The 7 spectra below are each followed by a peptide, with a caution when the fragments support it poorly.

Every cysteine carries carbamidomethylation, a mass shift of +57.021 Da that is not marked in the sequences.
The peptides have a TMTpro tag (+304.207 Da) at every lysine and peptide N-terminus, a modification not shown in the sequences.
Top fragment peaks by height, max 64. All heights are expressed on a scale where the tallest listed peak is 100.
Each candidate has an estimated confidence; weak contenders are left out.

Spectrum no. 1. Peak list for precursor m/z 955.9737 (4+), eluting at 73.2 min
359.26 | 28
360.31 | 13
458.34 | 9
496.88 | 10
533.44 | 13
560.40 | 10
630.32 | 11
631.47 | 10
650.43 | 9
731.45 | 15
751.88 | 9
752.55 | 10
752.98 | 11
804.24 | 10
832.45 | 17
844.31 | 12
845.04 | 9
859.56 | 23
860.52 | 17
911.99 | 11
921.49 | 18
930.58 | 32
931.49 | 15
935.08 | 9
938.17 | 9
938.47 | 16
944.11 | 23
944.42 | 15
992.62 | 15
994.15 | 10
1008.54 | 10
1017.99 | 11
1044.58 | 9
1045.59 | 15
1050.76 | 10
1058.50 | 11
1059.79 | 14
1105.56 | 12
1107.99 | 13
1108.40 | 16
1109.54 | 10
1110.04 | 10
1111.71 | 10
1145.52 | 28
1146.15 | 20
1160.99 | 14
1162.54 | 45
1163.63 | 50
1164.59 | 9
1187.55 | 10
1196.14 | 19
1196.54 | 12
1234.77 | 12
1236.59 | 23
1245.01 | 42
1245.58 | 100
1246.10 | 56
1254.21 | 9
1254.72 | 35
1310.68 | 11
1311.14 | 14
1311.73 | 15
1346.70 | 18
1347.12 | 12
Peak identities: -
Top hit: no confident match
Precursor neutral mass: 3819.866 Da

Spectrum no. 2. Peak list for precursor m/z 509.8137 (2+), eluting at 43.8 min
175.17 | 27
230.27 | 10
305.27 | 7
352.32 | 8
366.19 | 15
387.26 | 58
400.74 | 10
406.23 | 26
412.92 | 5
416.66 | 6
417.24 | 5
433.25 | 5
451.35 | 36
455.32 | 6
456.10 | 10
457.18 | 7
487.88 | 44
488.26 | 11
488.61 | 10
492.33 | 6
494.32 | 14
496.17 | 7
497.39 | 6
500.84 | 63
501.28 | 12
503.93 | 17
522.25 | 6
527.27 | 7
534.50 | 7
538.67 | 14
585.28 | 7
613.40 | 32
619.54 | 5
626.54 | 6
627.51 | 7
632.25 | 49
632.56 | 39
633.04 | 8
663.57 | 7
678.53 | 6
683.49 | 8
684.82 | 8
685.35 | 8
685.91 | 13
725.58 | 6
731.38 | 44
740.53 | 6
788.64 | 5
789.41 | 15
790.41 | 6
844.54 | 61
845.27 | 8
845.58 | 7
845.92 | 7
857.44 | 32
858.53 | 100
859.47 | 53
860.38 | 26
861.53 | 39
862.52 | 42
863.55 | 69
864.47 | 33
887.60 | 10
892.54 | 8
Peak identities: -
Top hit: not identified
Precursor neutral mass: 1017.613 Da

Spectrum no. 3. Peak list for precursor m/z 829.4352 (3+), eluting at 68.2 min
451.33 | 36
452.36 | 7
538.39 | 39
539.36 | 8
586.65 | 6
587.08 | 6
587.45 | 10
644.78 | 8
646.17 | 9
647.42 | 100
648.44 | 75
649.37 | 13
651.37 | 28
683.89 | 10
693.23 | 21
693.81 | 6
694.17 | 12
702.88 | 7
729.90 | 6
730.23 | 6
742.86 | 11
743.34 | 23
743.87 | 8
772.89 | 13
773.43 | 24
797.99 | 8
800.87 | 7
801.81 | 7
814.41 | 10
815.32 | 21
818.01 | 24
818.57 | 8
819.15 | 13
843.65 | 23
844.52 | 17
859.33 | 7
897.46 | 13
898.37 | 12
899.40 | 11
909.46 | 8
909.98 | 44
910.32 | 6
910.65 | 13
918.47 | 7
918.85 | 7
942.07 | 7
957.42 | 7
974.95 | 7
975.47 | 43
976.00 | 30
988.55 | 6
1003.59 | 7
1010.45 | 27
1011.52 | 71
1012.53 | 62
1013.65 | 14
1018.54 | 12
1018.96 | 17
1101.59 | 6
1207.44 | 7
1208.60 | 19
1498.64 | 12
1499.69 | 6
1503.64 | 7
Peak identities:
- y1, 451.33
- y2, 538.39
- y3, 651.37
- y4, 814.41
- y7, 1101.59
- b8 2+, 586.65
- b10 2+, 693.23
- b11 2+, 743.34
- b14 2+, 918.47
- b15 2+, 975.47
- b16 2+, 1018.96
- y5-H2O, 897.46
- b14-H2O 2+, 909.46
- y1 isotope, 452.36
Top hit: HDSGDQDINVVSTYISK
Estimated probability: 70%
Other candidates: other - 30%
Precursor neutral mass: 2485.284 Da

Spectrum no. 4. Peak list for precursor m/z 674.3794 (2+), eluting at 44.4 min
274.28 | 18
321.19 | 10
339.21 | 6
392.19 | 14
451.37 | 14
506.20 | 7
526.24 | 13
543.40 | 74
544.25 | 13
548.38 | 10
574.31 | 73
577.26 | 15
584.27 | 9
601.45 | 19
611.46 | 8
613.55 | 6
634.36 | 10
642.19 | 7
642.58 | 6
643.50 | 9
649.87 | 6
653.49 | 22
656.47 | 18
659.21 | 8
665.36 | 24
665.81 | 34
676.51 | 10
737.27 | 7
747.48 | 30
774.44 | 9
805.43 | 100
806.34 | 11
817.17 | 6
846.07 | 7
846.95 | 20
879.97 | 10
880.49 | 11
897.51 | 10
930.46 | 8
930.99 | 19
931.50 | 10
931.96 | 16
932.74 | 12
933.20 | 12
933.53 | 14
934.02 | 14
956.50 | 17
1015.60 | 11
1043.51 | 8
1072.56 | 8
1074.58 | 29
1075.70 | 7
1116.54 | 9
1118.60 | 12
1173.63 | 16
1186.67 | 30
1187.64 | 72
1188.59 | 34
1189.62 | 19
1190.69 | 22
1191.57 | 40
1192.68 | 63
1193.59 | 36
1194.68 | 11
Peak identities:
- y5, 543.40
- y10, 956.50
- b1, 392.19
- b3, 506.20
- b4, 577.26
- b5, 676.51
- b6, 805.43
- b8, 1015.60
- b9, 1072.56
- b10, 1173.63
- p-H2O 2+, 665.36
- y5 isotope, 544.25
- b6 isotope, 806.34
Top hit: SGGAVEPLGTR
Estimated probability: 90%
Chemical formula: C51[13C]7H99N15[15N]2O19
Precursor error: -2.7 ppm
Cleavages seen: 8 of 10
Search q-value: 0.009
Species: Homo sapiens
Precursor neutral mass: 1346.744 Da

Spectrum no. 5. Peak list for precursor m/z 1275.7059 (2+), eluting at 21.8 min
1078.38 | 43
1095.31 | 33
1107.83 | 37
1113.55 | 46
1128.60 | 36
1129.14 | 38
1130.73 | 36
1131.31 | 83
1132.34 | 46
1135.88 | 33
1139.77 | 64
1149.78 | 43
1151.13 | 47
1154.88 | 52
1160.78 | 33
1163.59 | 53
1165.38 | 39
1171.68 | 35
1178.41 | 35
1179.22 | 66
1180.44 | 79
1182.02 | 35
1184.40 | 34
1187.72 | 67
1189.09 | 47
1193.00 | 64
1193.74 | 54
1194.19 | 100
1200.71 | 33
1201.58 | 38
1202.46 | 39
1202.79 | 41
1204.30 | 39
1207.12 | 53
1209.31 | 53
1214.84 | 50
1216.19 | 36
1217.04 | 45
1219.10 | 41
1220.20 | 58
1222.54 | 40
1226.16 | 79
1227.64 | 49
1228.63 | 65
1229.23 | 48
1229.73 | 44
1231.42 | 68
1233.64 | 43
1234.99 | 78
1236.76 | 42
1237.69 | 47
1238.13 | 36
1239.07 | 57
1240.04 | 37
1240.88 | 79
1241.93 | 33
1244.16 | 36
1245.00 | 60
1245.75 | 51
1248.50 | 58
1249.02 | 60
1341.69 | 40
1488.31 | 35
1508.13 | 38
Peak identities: -
Top hit: unknown
Precursor neutral mass: 2549.397 Da

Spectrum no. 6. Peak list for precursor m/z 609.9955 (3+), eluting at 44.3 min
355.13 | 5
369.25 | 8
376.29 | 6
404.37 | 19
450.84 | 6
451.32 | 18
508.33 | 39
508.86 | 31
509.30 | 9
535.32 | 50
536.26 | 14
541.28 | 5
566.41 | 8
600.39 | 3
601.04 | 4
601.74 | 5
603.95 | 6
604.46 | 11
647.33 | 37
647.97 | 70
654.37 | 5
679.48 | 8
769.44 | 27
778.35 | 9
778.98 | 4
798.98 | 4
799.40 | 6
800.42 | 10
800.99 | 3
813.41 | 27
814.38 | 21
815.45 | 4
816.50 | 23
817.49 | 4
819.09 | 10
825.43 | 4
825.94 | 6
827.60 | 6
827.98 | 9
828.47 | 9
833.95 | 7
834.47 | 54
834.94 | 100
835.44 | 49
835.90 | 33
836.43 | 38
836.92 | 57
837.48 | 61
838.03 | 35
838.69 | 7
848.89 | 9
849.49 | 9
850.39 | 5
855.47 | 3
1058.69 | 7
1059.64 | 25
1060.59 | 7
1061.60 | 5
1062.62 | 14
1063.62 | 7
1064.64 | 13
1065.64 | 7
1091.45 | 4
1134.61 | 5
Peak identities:
- y5, 535.32
- y7, 813.41
- y9, 1091.45
- b1 2+, 369.25
- b2 2+, 450.84
- b3 2+, 508.33
- b5 2+, 647.33
- b8 2+, 778.35
- b9 2+, 827.60
- y5 isotope, 536.26
Top hit: KYDYDSSSVR
Estimated probability: 45%
Other candidates: other - 55%
Precursor neutral mass: 1826.965 Da

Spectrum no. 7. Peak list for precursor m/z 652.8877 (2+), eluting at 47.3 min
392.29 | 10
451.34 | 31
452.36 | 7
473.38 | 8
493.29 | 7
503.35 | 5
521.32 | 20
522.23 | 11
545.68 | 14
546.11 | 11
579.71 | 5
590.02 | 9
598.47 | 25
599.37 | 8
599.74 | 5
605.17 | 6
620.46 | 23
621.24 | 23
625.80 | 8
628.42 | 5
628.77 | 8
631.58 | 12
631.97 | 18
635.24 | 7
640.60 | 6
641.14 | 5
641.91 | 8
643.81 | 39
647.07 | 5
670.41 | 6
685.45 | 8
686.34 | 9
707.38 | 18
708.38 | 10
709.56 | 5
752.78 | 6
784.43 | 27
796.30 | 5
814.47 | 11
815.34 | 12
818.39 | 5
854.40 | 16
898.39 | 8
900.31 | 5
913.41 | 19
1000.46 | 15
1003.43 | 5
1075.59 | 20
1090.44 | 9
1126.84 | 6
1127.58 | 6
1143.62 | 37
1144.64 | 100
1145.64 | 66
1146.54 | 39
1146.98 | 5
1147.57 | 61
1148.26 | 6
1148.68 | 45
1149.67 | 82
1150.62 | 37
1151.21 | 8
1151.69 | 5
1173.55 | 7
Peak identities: -
Top hit: unidentified
Precursor neutral mass: 1303.761 Da

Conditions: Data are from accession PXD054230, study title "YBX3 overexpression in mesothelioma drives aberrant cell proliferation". The origin of the sample is Homo sapiens. The study examines changes in RNA-binding proteins in malignant pleural mesothelioma using orthogonal organic phase separation (OOPS). Interfaces (RNA-bound proteins) and inputs (total proteome) of three patient-derived mesothelioma cell lines and healthy primary control cells grown under standard conditions were TMT-multiplexed and analysed, with each deposited result covering all cell lines. OOPS (AGPC phase partition) interfaces and inputs solubilised in RapiGest, reduced, alkylated, trypsin digested, TMTpro labelled, high-pH reverse-phase fractionated; nano-LC C18 on Orbitrap Eclipse, DDA with TMT MS2/MS3. Digestion protease: trypsin. Fragmentation was carried out by CID. MS2 resolution: low (0.5 m/z tolerance).